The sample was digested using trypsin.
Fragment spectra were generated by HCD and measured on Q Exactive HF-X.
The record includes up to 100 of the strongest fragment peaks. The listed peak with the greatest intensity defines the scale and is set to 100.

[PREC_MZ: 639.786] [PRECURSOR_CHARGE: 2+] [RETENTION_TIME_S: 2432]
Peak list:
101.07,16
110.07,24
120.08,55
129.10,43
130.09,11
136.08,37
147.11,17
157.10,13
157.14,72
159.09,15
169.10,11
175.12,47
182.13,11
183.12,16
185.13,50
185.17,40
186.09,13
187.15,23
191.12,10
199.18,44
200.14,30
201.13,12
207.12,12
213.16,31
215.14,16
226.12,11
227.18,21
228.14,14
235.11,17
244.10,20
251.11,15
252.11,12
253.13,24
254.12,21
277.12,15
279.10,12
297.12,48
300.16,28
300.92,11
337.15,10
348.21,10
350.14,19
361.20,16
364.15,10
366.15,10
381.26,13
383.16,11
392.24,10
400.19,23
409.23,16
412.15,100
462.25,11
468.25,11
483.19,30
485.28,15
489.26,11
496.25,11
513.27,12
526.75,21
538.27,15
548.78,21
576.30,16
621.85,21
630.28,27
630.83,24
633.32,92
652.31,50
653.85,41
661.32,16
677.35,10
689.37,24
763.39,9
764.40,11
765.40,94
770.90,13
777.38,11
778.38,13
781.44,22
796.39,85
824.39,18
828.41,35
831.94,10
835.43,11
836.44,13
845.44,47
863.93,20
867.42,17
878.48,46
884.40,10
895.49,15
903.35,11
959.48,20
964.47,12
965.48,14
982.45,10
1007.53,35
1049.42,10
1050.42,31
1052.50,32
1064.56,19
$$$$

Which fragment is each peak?
175.12	y1
361.20	y2
489.26	y3
576.30	y4
633.32	y5
796.39	y6
867.42	y7
982.45	y8
297.12	b3
412.15	b4
483.19	b5
350.14	internal DAY
101.07	Imm-Q
136.08	Imm-Y
159.09	Imm-W

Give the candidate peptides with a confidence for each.
[-17.0265]-QGQDAYGSQWR [near certain]

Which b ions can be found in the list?
b3, b4 and b5.

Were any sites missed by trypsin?
The peptide contains none.